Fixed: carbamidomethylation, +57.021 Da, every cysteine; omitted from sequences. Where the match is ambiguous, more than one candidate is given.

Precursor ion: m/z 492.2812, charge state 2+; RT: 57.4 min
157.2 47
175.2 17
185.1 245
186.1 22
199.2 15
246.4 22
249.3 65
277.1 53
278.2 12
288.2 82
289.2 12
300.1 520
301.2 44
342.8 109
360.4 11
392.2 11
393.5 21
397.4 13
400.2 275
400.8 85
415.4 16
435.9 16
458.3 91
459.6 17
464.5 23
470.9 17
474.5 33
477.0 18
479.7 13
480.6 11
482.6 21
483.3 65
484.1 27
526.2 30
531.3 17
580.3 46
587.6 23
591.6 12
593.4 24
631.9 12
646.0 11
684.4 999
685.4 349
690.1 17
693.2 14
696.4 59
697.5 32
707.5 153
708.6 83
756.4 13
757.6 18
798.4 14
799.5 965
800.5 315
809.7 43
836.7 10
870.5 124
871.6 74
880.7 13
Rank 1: IADPEGIIR
How sure: high, 99%
Molecular formula: C43H74N12O14; Monoisotopic mass: 982.5447 Da; Error: +3.2 ppm; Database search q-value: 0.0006; Organism: Myxococcus xanthus; Precursor neutral mass: 982.548 Da; Peptide ends: one end was not made by the enzyme; Residues whose order the peaks leave open: P4-E5, G6-I7, I8-R9
Peaks accounted for:
m/z 288.2: y2
m/z 458.3: y4
m/z 684.4: y6
m/z 342.8: y6(2+)
m/z 799.5: y7
m/z 400.2: y7(2+)
m/z 870.5: y8
m/z 185.1: b2
m/z 300.1: b3
m/z 526.2: b5
m/z 696.4: b7
m/z 483.3: prec-18(2+)
m/z 685.4: y6 isotope
m/z 697.5: b7 isotope
m/z 800.5: y7 isotope
m/z 871.6: y8 isotope

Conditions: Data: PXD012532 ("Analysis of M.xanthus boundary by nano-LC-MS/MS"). Biological source: Myxococcus xanthus DK 1622. Proteomics of Myxococcus xanthus colony boundaries formed between wild-type DK1622 and the incompatible immunity mutant ΔMXAN_0049 on agar plates. Cells from the boundary zone are compared with cells from non-boundary interaction zones (DK1622 against DK1622 and ΔMXAN_0049 against ΔMXAN_0049), with three biological replicates each. Sample conditions: strain: DK1622; material: colony cells from interaction zone; medium: CTT agar (1.5%); pairing: wild type with wild type (non-boundary); genotype: wild type. The protease here was trypsin. Acquisition details: instrument LTQ Orbitrap Velos, fragmentation CID. Fragment tolerance: 0.5 m/z.